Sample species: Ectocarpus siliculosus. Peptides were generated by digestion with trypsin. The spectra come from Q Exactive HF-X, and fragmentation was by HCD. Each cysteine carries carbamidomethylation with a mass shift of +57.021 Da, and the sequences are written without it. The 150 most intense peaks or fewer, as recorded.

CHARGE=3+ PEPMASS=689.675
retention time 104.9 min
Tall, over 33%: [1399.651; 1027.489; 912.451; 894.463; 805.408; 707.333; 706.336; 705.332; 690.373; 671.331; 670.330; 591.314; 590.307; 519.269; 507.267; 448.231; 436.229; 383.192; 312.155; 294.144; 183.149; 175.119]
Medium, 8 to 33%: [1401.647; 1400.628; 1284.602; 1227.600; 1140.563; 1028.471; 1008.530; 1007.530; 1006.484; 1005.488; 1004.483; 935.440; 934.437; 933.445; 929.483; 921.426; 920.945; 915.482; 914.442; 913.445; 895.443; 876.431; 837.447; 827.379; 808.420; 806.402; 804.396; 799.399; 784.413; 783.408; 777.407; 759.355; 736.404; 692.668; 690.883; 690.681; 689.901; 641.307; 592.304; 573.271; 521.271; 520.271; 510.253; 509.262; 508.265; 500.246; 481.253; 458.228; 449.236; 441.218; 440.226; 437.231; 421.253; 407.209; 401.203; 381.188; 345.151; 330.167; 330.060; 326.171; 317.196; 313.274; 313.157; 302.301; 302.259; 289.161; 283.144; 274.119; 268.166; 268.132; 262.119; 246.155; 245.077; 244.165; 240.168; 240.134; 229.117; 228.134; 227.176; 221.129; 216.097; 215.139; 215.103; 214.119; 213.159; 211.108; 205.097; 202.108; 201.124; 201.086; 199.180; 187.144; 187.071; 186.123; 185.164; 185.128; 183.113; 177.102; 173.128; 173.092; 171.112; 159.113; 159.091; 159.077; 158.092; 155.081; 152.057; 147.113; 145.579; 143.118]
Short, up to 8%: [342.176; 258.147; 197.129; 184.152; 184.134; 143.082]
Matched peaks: 175.119 [y1+]; 289.161 [y3+]; 436.229 [y4+]; 507.267 [y5+]; 670.330 [y6+]; 783.408 [y7+]; 912.451 [y8+]; 1027.489 [y9+]; 1140.563 [y10+]; 1227.600 [y11+]; 1399.651 [y13+]; 805.408 [y15++]; 229.117 [b2+]; 330.167 [b3+]; 401.203 [b4+]; 458.228 [b5+]; 1284.602 [b13+]; 158.092 [y1-NH3+]; 894.463 [y8-H2O+]; 895.443 [y8-NH3+]; 211.108 [b2-H2O+]; 312.155 [b3-H2O+]; 383.192 [b4-H2O+]; 201.124 [a2+]; 262.119 [int. FGG]; 268.166 [int. GPI]; 326.171 [int. PID]; 313.157 [b3-H2O+ isotope]; 437.231 [y4+ isotope]; 671.331 [y6+ isotope]; 784.413 [y7+ isotope]
Likeliest peptide: [Formyl]-VTTAGPIDGSIDELYAFGGR, 85%
Cleavages seen: 15 of 19 | Protein match: Alkaline phosphatase (Esi_0016_0048, D7FLI4) | Residues: 342-361 | Species: Ectocarpus siliculosus | Neutral mass: 2066.003 Da | Stretches of unproven order: V1-T2, P6-I7, D8-G9